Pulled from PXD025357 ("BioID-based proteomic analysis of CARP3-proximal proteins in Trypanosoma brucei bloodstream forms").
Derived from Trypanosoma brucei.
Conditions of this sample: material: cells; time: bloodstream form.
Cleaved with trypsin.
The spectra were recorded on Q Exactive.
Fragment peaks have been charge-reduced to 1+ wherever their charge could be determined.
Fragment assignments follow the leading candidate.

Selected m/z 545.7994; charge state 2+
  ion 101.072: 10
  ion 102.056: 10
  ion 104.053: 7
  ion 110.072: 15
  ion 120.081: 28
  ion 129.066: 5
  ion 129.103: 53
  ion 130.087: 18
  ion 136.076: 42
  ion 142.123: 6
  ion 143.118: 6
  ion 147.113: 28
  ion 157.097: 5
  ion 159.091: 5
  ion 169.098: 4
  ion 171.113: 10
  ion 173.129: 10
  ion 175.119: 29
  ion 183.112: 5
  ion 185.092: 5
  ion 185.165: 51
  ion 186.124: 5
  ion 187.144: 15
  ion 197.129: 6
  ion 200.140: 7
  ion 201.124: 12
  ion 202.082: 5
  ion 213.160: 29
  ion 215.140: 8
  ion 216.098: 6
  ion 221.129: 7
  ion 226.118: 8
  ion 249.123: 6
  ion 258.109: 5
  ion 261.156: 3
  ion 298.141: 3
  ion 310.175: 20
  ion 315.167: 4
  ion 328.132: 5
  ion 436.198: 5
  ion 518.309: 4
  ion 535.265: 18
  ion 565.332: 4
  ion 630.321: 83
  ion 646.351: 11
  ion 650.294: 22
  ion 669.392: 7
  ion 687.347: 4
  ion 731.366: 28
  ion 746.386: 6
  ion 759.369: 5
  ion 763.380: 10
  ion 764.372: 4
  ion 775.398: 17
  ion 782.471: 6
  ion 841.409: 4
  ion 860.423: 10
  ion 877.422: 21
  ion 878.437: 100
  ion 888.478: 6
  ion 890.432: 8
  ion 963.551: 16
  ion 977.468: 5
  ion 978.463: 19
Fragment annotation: [(878.437, "y7"), (630.321, "y5"), (185.165, "a2"), (175.119, "y1"), (213.160, "b2"), (731.366, "y6"), (120.081, "imm. F"), (102.056, "imm. E"), (860.423, "y7-18"), (101.072, "imm. Q")]
What it could be: {"VLFTPQTER": "99%"}
Molecular formula: C49H79N13O15; Calculated monoisotopic mass: 1089.5819 Da; Precursor error: +2.2 ppm; Matched intensity: 41%; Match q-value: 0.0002; Protein: Uncharacterized protein (Tb07.28B13.190, Q57WI5); Location: 218-226; Taxon: Trypanosoma brucei; Precursor neutral mass: 1089.584 Da